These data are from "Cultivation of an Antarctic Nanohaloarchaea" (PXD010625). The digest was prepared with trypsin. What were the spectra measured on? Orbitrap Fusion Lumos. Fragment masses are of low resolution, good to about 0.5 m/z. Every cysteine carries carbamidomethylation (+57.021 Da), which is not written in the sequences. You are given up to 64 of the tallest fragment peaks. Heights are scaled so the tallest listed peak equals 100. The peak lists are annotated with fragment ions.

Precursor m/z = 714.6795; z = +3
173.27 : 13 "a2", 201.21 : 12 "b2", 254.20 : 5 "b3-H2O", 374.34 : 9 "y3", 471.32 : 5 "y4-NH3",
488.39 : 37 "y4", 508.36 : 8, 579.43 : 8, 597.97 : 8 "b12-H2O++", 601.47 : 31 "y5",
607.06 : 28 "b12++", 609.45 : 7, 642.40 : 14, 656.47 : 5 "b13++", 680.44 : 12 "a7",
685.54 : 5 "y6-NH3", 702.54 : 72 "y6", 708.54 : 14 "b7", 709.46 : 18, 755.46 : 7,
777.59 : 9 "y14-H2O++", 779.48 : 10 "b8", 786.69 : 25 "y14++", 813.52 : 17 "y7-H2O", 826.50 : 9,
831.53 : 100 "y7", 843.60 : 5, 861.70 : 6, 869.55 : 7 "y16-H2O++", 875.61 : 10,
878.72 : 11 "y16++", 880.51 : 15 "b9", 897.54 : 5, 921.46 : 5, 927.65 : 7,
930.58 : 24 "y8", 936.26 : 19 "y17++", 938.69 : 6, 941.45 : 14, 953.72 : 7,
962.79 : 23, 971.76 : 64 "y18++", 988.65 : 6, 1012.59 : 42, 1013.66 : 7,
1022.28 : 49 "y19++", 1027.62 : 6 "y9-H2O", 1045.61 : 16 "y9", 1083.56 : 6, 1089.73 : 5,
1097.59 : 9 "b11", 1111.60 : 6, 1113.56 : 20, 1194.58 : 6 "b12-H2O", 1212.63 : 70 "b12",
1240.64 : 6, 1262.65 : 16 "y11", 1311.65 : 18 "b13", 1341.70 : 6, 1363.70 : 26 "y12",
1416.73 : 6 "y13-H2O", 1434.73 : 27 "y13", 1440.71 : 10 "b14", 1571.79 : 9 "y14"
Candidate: VTADALHATGCDVETLNAQR
Estimated confidence: 0.99
Other possibilities: none
Precursor error: -0.2 ppm
Share of listed intensity explained: 76%
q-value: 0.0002
Precursor neutral mass: 2141.017 Da
Order not shown by the fragments: A5-L6, G10-C11, A18-R20